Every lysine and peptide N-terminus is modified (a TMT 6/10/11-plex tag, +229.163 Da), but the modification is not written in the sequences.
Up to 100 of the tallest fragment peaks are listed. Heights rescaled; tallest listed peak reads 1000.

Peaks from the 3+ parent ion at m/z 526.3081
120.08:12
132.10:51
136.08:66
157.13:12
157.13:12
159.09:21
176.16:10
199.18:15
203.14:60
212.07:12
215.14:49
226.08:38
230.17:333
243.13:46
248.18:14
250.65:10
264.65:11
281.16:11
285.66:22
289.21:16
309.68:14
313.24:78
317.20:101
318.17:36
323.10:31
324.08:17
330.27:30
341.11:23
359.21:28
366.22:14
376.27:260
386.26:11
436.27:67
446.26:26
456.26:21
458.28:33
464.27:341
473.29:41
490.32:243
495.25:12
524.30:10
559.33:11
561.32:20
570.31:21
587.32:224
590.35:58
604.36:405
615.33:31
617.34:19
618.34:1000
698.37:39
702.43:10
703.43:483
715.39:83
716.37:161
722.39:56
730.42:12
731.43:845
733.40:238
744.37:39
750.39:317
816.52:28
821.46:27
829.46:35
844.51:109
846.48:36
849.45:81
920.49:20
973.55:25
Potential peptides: {"SFPGLLENNK": 0.99}
Chemical formula: C66[13C]8H119N15[15N]2O20
Precursor error: -0.1 ppm
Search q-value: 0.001
Observed mass: 1575.902 Da
Order not fixed by the main ion series: none
Peak assignments: 376.27 (y1); 490.32 (y2); 604.36 (y3); 733.40 (y4); 846.48 (y5); 317.20 (b1); 464.27 (b2); 561.32 (b3); 618.34 (b4); 731.43 (b5); 844.51 (b6); 973.55 (b7); 473.29 (y2-NH3); 715.39 (y4-H2O); 716.37 (y4-NH3); 829.46 (y5-NH3); 446.26 (b2-H2O); 289.21 (a1); 436.27 (a2); 590.35 (a4); 703.43 (a5); 816.52 (a6); 215.14 (LE-CO internal); 243.13 (LE internal); 120.08 (Imm-F); 230.17 (tag ion)

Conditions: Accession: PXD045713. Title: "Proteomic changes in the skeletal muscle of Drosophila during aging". The sample was prepared from Drosophila melanogaster. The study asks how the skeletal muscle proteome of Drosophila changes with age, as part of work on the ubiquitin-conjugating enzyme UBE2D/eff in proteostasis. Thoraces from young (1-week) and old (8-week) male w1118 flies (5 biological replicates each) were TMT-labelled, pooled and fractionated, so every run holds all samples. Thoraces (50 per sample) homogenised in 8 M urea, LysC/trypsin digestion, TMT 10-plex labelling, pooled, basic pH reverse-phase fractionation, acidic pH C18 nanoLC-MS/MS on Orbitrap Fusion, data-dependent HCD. Experimental condition: run type: fraction series; strain: w1118; material: thorax (skeletal muscle), male; mixed conditions: age 1 week and 8 weeks; fraction: 2. Proteins were digested with trypsin. Spectra were acquired by HCD fragmentation; the instrument was Orbitrap Fusion.